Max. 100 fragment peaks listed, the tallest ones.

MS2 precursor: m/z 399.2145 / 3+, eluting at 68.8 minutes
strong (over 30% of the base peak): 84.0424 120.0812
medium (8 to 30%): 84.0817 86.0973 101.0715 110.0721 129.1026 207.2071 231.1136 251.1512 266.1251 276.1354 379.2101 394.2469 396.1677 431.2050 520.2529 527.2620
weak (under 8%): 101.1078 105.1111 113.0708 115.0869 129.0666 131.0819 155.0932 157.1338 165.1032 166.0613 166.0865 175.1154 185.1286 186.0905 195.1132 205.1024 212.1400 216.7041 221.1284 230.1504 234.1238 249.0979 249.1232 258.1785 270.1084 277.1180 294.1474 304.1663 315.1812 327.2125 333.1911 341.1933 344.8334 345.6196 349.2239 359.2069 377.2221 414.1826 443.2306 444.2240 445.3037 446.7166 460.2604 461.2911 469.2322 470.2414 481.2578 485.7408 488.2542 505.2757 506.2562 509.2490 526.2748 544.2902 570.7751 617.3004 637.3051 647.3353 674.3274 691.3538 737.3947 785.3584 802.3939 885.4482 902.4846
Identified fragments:
ion	m/z
immonium K-NH3	84.0817
immonium L/I	86.0973
immonium Q	101.0715
a1	101.1078
immonium H	110.0721
immonium F	120.0812
y1	166.0865
b2-H2O	212.1400
internal TF-CO	221.1284
b2	230.1504
internal TF-H2O	231.1136
internal TF	249.1232
internal LH	251.1512
internal HQ	266.1251
y2-H2O	276.1354
y2-NH3	277.1180
y2	294.1474
a3	349.2239
b3-H2O	359.2069
b3	377.2221
internal LHQ	379.2101
y3-NH3	414.1826
y3	431.2050
b7-NH3^2	443.2306
b4-NH3	488.2542
b4	505.2757
y4-H2O	526.2748
y4-NH3	527.2620
y4	544.2902
y5-NH3	674.3274
y5	691.3538
y6-NH3	802.3939
b7-NH3	885.4482
b7	902.4846
Hits:
1. KTFQFLHQF - 0.99
Molecular formula: C59H82N14O13; Calculated monoisotopic mass: 1194.6186 Da; Bond coverage: 7 of 8; Source protein: Protein broad-minded (TBC1D32, Q96NH3); Species: Homo sapiens; Precursor neutral mass: 1194.622 Da; Order not fixed by the main ion series: K1-T2

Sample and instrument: Organism of origin: Homo sapiens. The sample: extract: MHC class I immunoprecipitated peptides. No enzymatic digestion preceded the measurement of these peptides. Which instrument? orbitrap.